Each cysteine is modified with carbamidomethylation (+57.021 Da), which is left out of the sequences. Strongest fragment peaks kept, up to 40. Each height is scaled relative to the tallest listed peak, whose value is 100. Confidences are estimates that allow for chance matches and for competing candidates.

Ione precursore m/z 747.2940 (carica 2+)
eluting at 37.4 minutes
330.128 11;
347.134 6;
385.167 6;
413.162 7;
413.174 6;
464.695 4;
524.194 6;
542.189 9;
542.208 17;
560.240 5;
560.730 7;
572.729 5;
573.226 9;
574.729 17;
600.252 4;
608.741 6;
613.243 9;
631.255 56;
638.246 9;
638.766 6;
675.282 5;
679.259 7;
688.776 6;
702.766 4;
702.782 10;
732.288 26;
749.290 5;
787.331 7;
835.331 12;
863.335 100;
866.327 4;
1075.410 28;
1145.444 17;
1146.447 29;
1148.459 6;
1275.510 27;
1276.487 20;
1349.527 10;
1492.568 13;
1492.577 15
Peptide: AGFHMMGMPDAEEA (high, 99%)
PTMs: none
Molecular formula: C62H92N16O21S3
Taxon: Caulobacter vibrioides
Specificity: one end was not made by the enzyme
Identified fragments:
863.335: b8
631.255: y6
1146.447: b11
1075.410: b10
1275.510: b12
732.288: b7
542.208: PDAEE internal
330.128: y3-18
638.246: b12^2+
613.243: y6-18
413.162: PDAE internal
675.282: b6
702.766: b13^2+

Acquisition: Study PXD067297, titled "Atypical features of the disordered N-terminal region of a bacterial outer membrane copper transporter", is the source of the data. Organism(s): Caulobacter vibrioides NA1000. Sample details: strain: NA1000; medium: PYE. The protease here was trypsin. Acquired on timsTOF Pro.